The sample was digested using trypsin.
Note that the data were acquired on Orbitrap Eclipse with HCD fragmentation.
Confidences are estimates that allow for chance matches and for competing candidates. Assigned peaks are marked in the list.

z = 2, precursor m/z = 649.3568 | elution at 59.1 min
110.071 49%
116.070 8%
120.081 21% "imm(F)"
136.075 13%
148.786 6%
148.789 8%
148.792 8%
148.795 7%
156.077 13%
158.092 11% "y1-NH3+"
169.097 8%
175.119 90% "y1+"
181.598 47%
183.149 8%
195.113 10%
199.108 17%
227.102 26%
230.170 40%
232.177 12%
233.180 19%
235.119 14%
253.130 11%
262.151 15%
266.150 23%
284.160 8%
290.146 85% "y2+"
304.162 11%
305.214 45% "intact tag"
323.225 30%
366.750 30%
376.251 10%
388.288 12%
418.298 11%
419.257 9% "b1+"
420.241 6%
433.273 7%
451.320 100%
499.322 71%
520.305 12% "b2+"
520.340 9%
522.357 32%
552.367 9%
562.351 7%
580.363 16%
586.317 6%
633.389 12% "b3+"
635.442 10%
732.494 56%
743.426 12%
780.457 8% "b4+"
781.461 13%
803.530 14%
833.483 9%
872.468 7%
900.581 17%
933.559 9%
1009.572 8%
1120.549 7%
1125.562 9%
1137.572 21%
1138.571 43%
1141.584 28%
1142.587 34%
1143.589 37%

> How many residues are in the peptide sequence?
The peptide has 8 residues.

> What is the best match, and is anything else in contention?
(tmtpro)-NTLFIDDR (confidence 0.99)